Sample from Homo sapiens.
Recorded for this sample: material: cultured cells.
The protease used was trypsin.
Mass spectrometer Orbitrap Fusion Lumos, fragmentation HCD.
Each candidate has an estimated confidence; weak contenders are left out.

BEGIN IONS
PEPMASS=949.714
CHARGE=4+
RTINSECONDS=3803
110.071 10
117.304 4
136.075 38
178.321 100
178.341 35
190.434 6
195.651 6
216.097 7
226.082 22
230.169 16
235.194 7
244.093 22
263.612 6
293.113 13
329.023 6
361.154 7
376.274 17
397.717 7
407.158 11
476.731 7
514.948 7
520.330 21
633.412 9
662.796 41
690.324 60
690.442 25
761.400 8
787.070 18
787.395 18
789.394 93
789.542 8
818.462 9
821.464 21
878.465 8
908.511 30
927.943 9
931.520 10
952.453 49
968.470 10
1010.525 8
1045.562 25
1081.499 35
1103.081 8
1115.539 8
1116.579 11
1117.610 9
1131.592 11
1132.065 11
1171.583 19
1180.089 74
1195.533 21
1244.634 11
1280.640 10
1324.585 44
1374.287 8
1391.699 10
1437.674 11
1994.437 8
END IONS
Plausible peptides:
  [+229.1629]-SGNSDVYENEIPGGQYTNLHFQAHSMGLGSK[+229.1629] | very high
PTMs: a TMT 6/10/11-plex tag on the N-terminus and a TMT 6/10/11-plex tag on K31; Formula: C159[13C]8H253N43[15N]2O54S; Calculated monoisotopic mass: 3794.8364 Da; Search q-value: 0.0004; Protein: Pyruvate carboxylase, mitochondrial (PC, P11498); Measured neutral mass: 3794.827 Da
Explained peaks: 110.071 immonium H | 136.075 immonium Y | 216.097 int(TN) | 226.082 int(EN-H2O) | 230.169 intact tag | 244.093 int(EN) | 293.113 int(YE) | 376.274 y1 | 407.158 int(YEN) | 520.330 y3 | 633.412 y4 | 690.324 b5 | 690.442 y5 | 761.400 a6 | 787.070 y20+++ | 789.394 b6 | 821.464 y6 | 878.465 y14++ | 908.511 y7 | 952.453 b7 | 1010.525 y16++ | 1045.562 y8 | 1081.499 b8 | 1171.583 y20-NH3++ | 1180.089 y20++ | 1195.533 b9 | 1324.585 b10 | 1437.674 b11